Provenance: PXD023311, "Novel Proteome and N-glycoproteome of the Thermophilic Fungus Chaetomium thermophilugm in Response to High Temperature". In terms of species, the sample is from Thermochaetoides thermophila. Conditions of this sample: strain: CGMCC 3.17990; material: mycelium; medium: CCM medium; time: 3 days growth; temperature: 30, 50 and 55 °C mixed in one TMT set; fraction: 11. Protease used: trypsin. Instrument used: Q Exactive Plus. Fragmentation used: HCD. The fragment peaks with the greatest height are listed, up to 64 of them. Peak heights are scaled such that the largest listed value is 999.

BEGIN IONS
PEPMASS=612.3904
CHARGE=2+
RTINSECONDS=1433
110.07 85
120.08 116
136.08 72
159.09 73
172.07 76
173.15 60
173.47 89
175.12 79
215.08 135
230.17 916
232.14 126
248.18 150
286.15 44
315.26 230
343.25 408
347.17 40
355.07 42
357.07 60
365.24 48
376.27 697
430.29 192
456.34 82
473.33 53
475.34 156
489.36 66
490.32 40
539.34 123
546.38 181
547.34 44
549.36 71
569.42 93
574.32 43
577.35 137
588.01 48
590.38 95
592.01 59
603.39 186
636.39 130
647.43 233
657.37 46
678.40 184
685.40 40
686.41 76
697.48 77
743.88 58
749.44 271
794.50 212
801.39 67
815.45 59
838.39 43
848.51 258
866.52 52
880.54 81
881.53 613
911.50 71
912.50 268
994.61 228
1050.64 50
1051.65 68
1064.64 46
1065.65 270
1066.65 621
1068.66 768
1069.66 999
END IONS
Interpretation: [+229.1629]-LSFTAVK[+229.1629]
Confidence: 99%
Chemical formula: C52[13C]8H100N10[15N]2O14
Theoretical neutral mass: 1222.7691 Da
Mass error: -2.3 ppm
Explained intensity: 46%
Backbone bonds with an ion: 6 of 6
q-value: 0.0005
Protein: Putative aminotransferase class I and II family protein (CTHT_0036500, G0S7D8)
Position in protein: 381-387
Taxon: Chaetomium thermophilum
Assigned peaks:
* 376.27 = y(1)
* 475.34 = y(2)
* 546.38 = y(3)
* 647.43 = y(4)
* 794.50 = y(5)
* 881.53 = y(6)
* 343.25 = b(1)
* 430.29 = b(2)
* 577.35 = b(3)
* 678.40 = b(4)
* 749.44 = b(5)
* 848.51 = b(6)
* 315.26 = a(1)
* 549.36 = a(3)
* 603.39 = prec-H2O(2+)
* 120.08 = imm(F)
* 230.17 = tag ion